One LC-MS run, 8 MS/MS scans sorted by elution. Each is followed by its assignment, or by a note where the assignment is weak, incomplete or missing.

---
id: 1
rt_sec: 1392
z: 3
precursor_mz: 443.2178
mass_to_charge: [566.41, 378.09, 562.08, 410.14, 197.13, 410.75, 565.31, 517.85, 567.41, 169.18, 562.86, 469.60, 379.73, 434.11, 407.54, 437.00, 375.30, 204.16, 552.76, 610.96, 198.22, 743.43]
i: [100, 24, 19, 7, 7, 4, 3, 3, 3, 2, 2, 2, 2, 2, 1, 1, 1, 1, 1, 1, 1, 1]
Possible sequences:
#1 VPPPPPC[Propionamide]C[Carbamidomethyl]HPR (35%)
Observed mass: 1326.632 Da
Fragment assignments:
169.18	a2
197.13	b2
378.09	y9^3
517.85	y8^2
566.41	y9^2

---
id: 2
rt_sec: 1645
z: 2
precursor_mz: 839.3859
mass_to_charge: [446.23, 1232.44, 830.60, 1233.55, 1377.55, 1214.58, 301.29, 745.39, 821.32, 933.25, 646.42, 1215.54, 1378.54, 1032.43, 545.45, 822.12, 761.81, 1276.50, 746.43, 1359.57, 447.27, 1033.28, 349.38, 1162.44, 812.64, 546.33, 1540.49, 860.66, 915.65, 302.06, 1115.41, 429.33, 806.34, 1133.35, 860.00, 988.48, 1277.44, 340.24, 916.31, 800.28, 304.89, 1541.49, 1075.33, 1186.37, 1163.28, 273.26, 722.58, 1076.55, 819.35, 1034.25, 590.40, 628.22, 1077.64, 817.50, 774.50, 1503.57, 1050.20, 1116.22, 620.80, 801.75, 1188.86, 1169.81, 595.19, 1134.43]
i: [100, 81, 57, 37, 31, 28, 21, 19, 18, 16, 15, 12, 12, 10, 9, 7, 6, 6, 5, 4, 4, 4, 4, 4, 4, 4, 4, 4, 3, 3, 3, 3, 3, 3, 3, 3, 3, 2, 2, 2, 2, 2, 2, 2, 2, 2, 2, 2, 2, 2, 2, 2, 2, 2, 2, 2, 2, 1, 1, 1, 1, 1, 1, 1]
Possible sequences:
#1 HYTNSSQDVTVPC[Propionamide]R (90%)
Theoretical neutral mass: 1676.7577 Da
Observed mass: 1676.757 Da
Fragment assignments:
301.29	b2
349.38	y2
429.33	y3-NH3
446.23	y3
447.27	y3 iso1
545.45	y4
546.33	y4 iso1
646.42	y5
745.39	y6
746.43	y6 iso1
761.81	y13-H2O^2
800.28	b7-H2O
830.60	precursor-H2O^2
916.31	b8-NH3
933.25	b8
988.48	y8
1032.43	b9
1033.28	b9 iso1
1075.33	y9
1115.41	b10-H2O
1116.22	b10-H2O iso1
1133.35	b10
1134.43	b10 iso1
1162.44	y10
1163.28	y10 iso1
1214.58	b11-H2O
1232.44	b11
1233.55	b11 iso1
1276.50	y11
1277.44	y11 iso1
1359.57	y12-H2O
1377.55	y12
1378.54	y12 iso1

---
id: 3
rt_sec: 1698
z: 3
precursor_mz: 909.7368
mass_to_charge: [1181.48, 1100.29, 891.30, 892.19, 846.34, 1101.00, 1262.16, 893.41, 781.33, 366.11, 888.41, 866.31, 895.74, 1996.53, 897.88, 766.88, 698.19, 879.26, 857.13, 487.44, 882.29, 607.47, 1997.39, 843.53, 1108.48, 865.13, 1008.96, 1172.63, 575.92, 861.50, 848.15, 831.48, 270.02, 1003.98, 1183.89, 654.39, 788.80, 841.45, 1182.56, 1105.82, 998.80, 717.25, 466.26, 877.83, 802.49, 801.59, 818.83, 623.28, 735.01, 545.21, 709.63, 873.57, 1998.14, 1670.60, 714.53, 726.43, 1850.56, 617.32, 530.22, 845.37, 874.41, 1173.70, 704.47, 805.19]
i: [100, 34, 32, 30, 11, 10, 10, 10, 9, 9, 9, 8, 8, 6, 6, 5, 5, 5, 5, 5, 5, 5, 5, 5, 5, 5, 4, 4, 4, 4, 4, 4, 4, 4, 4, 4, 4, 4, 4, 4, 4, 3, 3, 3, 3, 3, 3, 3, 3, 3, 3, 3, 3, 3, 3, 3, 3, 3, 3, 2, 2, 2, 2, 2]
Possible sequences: no confident match
Observed mass: 2726.189 Da

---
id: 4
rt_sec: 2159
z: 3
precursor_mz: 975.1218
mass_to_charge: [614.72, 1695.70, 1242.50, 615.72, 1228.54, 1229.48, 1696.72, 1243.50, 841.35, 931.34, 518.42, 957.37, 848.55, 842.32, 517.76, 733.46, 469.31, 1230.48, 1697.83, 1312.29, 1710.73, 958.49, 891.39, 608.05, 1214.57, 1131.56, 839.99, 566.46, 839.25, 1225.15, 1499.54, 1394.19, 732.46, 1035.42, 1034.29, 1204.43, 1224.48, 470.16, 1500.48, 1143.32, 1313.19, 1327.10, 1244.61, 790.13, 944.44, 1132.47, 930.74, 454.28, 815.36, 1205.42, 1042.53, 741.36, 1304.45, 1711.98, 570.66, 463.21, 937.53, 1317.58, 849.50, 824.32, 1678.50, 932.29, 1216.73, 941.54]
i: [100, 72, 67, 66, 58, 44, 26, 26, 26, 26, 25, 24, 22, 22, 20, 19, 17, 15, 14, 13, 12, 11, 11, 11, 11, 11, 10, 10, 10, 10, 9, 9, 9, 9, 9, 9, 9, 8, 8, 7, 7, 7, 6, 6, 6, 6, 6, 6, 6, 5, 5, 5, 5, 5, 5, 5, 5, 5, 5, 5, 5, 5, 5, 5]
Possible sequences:
#1 DENSSKSTFSFSM[Oxidation]TKPSEKESEQPAK as its M+1 isotope (65%)
Observed mass: 2922.344 Da (M+1 peak)
Fragment assignments:
1131.56	y20^2
1304.45	b23^2
1317.58	b12

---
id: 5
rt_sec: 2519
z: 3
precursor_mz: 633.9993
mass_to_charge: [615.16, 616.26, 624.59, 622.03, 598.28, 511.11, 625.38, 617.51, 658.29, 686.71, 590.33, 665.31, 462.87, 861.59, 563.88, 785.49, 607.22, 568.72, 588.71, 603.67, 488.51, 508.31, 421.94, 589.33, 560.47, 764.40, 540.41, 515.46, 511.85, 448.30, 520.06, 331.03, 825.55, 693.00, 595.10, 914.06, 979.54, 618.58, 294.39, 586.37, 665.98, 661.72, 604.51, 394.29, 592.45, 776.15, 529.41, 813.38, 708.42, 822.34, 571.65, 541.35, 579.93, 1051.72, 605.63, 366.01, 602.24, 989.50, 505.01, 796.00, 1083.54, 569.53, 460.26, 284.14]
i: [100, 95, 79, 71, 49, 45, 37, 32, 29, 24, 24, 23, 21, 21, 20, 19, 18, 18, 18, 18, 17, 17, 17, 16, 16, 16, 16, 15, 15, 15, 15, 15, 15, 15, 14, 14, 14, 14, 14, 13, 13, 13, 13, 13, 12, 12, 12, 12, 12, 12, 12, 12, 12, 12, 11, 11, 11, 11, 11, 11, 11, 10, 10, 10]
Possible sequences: unknown
Observed mass: 1898.976 Da

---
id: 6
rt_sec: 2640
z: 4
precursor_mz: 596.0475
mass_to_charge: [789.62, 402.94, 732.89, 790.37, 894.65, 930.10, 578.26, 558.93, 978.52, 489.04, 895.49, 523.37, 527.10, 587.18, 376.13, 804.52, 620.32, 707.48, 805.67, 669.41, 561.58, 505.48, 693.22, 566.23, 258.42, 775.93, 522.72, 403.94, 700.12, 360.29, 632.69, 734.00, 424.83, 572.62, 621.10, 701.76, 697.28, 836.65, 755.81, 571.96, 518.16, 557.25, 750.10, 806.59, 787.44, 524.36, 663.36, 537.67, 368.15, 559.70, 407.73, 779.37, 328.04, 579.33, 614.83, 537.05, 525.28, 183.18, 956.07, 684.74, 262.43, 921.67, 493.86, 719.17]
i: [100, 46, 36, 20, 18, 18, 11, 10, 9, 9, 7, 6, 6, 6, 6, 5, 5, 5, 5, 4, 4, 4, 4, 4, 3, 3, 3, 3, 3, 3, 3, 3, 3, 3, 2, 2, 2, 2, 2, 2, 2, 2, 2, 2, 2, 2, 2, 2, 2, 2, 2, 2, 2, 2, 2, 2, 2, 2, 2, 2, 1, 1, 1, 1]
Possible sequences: unidentified
Observed mass: 2380.161 Da

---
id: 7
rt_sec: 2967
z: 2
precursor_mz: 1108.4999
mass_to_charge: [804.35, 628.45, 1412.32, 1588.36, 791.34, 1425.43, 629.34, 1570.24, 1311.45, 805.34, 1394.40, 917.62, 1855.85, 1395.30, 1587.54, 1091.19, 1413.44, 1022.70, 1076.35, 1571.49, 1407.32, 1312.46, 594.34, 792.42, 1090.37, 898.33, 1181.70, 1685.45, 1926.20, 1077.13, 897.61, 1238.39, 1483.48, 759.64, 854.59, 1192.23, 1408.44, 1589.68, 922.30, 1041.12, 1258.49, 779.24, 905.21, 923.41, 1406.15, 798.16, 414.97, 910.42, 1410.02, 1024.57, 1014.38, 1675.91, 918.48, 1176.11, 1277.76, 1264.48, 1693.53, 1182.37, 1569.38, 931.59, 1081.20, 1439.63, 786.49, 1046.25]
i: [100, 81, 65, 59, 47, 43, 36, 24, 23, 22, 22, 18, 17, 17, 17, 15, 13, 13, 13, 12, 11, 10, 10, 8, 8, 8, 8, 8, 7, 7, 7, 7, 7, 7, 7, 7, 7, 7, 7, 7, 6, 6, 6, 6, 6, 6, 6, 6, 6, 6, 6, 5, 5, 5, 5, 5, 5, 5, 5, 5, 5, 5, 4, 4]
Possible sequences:
#1 GDTFSC[Trioxidation]M[Oxidation]VGHEALPLAFTQK (40%)
Observed mass: 2214.985 Da
Fragment assignments:
594.34	y5
779.24	y14^2
786.49	y7-H2O
804.35	y7
805.34	y7 iso1
898.33	y16^2
905.21	b8
917.62	y8
918.48	y8 iso1
1022.70	y18^2
1081.20	b10-H2O
1311.45	y12
1312.46	y12 iso1
1394.40	b13-H2O
1395.30	b13-H2O iso1
1412.32	b13
1413.44	b13 iso1
1693.53	b16

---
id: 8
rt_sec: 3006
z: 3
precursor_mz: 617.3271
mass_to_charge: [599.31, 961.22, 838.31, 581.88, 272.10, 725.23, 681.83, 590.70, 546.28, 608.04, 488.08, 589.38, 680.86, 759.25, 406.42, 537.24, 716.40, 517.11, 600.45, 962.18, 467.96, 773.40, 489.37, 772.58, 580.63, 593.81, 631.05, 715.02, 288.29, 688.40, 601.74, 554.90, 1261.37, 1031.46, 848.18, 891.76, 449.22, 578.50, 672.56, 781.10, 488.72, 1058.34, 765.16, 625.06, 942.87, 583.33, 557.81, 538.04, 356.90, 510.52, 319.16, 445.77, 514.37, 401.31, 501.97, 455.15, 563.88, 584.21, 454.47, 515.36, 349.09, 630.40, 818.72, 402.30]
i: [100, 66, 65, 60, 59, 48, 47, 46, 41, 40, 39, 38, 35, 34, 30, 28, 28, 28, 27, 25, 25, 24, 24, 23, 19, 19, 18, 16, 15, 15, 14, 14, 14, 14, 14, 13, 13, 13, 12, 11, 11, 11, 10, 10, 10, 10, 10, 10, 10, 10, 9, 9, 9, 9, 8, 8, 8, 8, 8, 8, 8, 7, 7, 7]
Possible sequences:
#1 QE[Methyl]PSQGTTTFAVTSILR (85%)
Theoretical neutral mass: 1848.9581 Da
Observed mass: 1848.959 Da
Fragment assignments:
272.10	b2
288.29	y2
401.31	y3
488.08	y4
537.24	b10-H2O^2
546.28	b10^2
554.90	y10^2
581.88	b11^2
589.38	y5
681.83	b13^2
688.40	y6
716.40	b14-H2O^2
725.23	b14^2
759.25	y7
838.31	b16^2
1261.37	b12

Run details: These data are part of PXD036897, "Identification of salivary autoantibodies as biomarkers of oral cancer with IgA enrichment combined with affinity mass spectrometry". In terms of species, the sample is from Homo sapiens. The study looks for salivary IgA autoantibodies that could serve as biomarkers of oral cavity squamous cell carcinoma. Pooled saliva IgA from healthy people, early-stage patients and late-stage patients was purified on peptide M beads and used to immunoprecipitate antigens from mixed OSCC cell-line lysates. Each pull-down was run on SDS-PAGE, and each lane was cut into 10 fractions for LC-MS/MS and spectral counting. The sample: run type: fraction series; strain: OECM-1 and SCC4 cell lysate (mixed); material: antigens immunoprecipitated with salivary IgA; treatment: pull-down with pooled salivary IgA (peptide M beads); extract: SDS-PAGE in-gel tryptic digest; fraction: gel slice 06. Protein digestion was performed with trypsin. The measurements used LTQ Orbitrap XL as the mass spectrometer and CID for fragmentation. Expect fragment mass errors of up to 0.5 m/z.